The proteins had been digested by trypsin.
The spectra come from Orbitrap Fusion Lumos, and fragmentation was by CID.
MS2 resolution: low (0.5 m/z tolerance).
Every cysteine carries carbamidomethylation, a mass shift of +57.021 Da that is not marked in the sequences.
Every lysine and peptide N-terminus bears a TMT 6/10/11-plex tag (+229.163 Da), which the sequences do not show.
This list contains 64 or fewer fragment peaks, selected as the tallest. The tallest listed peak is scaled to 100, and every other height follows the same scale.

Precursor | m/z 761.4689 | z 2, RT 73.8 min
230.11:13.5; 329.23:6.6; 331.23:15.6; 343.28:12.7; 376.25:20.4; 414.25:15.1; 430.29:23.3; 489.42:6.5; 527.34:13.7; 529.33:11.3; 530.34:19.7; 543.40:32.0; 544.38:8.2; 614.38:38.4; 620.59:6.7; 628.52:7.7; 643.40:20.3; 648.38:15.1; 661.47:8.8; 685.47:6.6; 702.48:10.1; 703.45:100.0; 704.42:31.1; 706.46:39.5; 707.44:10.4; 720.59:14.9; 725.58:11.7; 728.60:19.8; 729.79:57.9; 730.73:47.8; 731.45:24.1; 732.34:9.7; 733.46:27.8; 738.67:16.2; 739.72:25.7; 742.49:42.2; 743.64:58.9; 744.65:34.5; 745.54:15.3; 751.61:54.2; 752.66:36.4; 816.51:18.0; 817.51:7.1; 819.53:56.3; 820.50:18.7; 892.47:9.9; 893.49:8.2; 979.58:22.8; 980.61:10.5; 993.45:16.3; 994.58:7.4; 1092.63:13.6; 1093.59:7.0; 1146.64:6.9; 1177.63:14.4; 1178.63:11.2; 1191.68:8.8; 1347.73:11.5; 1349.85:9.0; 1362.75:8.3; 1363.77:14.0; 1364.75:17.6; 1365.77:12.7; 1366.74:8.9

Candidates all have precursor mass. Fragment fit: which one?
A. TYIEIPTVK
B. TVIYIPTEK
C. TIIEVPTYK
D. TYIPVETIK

B, TVIYIPTEK. Matched b and y fragment ions: 4 for A, 12 for B, 4 for C and 6 for D.

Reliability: high
Assigned peaks:
  331.23 b1
  376.25 y1
  430.29 b2
  543.40 b3
  544.38 b3+i
  685.47 y4-18
  703.45 y4
  704.42 y4+i
  706.46 b4
  707.44 b4+i
  816.51 y5
  817.51 y5+i
  819.53 b5
  820.50 b5+i
  979.58 y6
  980.61 y6+i
  1092.63 y7
  1093.59 y7+i
  1146.64 b8
  1191.68 y8